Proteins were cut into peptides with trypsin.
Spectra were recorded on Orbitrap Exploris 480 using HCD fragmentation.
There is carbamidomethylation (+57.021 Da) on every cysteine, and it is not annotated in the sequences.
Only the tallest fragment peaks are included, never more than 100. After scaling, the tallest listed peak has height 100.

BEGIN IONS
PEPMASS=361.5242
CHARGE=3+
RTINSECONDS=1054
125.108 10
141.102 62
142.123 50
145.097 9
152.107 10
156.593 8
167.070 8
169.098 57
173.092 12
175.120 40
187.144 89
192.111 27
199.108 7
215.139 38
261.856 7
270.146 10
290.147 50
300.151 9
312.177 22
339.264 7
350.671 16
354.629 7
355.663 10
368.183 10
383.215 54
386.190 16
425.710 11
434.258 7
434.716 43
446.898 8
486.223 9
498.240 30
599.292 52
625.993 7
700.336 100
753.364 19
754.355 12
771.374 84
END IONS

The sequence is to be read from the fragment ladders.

Converting the precursor at m/z 361.5242 (3+) to neutral mass gives 1081.551 Da.

Stepping through the y ions from the C-terminus, beginning from water plus a proton (19.018):
y1 175.120: +156.102 = R
y2 312.177: +137.057 = H
y3 383.215: +71.038 = A
y4 498.240: +115.025 = D
y5 599.292: +101.052 = T
y6 700.336: +101.044 = T
Step from the final y ion to the whole peptide (MH+): 382.22 = an unresolved gap

These singly charged ions give only part of the sequence: [gap 382.22]TTDAHR.

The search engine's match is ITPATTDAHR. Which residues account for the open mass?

Gap 382.22 -> ITPA (382.222)
The whole peptide comes to 1081.552 Da, against 1081.551 measured.

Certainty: confident, 99%
Ions assigned:
y1 175.120
y2 312.177
y2^2 156.593
y3 383.215
y3^2 192.111
y4 498.240
y5 599.292
y5^2 300.151
y6 700.336
y6^2 350.671
y7^2 386.190
y8^2 434.716
y8^3 290.147
b2 215.139
y7-NH3 754.355
y8-H2O^2 425.710
a2 187.144
internal-PA-CO 141.102
internal-AT-CO 145.097
internal-PA 169.098
internal-AT 173.092
internal-TP 199.108
internal-TPA 270.146